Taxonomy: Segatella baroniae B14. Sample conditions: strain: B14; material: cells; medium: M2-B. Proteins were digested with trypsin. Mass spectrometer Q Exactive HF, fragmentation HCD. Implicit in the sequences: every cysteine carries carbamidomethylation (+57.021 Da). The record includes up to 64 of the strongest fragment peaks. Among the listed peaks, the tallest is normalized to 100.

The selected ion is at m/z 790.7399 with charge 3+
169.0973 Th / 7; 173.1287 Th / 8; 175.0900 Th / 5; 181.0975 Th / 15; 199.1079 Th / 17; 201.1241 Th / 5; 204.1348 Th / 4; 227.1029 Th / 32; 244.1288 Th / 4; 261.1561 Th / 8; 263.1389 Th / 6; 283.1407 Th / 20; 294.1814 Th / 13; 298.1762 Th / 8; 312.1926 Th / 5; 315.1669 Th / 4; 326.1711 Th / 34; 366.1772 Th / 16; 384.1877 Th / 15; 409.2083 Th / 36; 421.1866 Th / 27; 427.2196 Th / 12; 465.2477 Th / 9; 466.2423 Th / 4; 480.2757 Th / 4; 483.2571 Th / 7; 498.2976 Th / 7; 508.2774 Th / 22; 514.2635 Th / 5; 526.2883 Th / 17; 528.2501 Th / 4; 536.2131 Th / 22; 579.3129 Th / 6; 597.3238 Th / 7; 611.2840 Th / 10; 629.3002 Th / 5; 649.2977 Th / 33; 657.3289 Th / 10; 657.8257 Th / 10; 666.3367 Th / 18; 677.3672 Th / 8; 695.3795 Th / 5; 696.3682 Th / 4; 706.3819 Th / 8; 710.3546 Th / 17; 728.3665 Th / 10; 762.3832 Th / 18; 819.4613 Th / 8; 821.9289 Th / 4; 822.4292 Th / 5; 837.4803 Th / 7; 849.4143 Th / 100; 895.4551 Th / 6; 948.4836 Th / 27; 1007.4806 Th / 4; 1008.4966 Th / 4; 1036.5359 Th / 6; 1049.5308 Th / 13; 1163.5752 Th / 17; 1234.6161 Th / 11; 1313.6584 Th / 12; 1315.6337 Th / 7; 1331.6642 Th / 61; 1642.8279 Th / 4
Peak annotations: y2 at 204.1348, y3 at 261.1561, y4 at 421.1866, y5 at 536.2131, y6 at 649.2977, y7 at 762.3832, y8 at 849.4143, y9 at 948.4836, y10 at 1049.5308, y11 at 1163.5752, y12 at 1234.6161, y13 at 1331.6642, y13++ at 666.3367, y16++ at 821.9289, b5 at 528.2501, b6 at 629.3002, b7 at 728.3665, y3-NH3 at 244.1288, y13-H2O at 1313.6584, y13-H2O++ at 657.3289, y13-NH3++ at 657.8257, b6-H2O at 611.2840, b7-H2O at 710.3546, a2 at 175.0900, PA internal at 169.0973, VT-CO internal at 173.1287, PT-H2O internal at 181.0975, PT internal at 199.1079, VT internal at 201.1241, PE internal at 227.1029, PAN internal at 283.1407, PTI-H2O internal at 294.1814, TVP internal at 298.1762, PTI internal at 312.1926, NTV internal at 315.1669, PEV internal at 326.1711, PANT internal at 384.1877, PEVT internal at 427.2196, PANTV internal at 483.2571, PEVTV internal at 526.2883, y16++ 13C at 822.4292
ID: AMPEVTVPTIPANTVSILDCGGK [0.99]
Modifications: only the fixed ones; Elemental formula: C102H172N26O34S2; Monoisotopic mass: 2369.1971 Da; Precursor mass error: +0.3 ppm; Share of listed intensity explained: 78%; Backbone bonds with an ion: 15 of 22; Precursor neutral mass: 2369.198 Da; Order not shown by the fragments: A1-V5, P8-I10, G22-K23